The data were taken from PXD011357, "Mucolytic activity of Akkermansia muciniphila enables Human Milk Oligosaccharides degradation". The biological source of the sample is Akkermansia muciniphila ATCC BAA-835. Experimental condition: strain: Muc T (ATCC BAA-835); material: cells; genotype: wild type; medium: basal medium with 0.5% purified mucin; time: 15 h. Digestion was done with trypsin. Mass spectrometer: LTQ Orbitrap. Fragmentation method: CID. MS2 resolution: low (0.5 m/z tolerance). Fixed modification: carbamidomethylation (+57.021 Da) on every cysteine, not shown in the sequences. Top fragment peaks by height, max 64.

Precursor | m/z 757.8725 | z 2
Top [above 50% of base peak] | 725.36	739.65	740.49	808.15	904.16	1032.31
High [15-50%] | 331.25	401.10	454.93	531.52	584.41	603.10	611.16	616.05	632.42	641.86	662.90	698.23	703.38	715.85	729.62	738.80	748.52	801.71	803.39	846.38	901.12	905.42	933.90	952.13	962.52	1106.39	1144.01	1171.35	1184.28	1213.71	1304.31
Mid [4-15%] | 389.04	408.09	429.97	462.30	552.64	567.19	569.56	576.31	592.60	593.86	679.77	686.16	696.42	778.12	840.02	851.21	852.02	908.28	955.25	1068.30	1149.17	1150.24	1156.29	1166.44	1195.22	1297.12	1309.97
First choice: FGDYQSNAAMVLAK [confident, 99%]
Modifications: none; Formula: C67H103N17O21S; Monoisotopic mass: 1513.7235 Da; Error: +4.6 ppm; Bond coverage: 6 of 13; Protein's organism: Akkermansia muciniphila; Stretches of unproven order: F1-Y4, A9-V11, L12-K14
Ion assignments: y(3) (331.25), b(5) (611.16), y(6) (632.42), b(6) (698.23), y(7) (703.38), y(9) (904.16), y(10) (1032.31), b(10)-NH3 (1068.30), b(11)-H2O (1166.44), b(11) (1184.28)